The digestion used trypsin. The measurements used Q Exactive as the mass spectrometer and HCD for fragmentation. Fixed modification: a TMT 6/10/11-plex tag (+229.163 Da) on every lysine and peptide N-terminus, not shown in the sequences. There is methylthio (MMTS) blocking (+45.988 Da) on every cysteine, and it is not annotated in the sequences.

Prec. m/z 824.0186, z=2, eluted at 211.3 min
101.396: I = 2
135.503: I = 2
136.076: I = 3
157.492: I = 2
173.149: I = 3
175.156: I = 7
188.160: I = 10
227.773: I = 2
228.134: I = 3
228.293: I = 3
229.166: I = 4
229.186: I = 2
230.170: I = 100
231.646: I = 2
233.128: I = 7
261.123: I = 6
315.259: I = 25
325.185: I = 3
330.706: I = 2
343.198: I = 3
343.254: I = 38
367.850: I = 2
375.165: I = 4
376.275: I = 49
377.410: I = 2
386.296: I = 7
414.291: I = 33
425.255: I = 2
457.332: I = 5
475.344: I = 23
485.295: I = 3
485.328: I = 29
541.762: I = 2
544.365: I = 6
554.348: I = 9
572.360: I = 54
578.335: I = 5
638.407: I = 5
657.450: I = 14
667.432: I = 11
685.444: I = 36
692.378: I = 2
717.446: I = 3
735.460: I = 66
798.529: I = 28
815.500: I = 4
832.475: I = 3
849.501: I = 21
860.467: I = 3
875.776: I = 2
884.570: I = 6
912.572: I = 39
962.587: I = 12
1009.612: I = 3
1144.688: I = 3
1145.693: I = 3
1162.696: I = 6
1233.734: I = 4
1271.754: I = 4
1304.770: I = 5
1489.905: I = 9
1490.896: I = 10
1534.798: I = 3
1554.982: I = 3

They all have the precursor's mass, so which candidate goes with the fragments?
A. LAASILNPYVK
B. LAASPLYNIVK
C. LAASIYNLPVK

Best fit: A

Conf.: almost certain, 99%
Peak assignments: 376.275 (y1), 475.344 (y2), 638.407 (y3), 735.460 (y4), 849.501 (y5), 425.255 (y5²⁺), 962.587 (y6), 1162.696 (y8), 1233.734 (y9), 1304.770 (y10), 343.254 (b1), 414.291 (b2), 485.328 (b3), 572.360 (b4), 685.444 (b5), 798.529 (b6), 912.572 (b7), 1271.754 (b10), 717.446 (y4-H2O), 832.475 (y5-NH3), 1144.688 (y8-H2O), 554.348 (b4-H2O), 667.432 (b5-H2O), 315.259 (a1), 386.296 (a2), 457.332 (a3), 544.365 (a4), 657.450 (a5), 884.570 (a7), 815.500 (parent-NH3²⁺), 228.134 (int. LN), 233.128 (int. PY-CO), 261.123 (int. PY), 325.185 (int. LNP), 343.198 (int. AASI), 375.165 (int. NPY), 136.076 (imm. Y), 230.170 (cleaved tag), 1145.693 (y8-H2O iso1)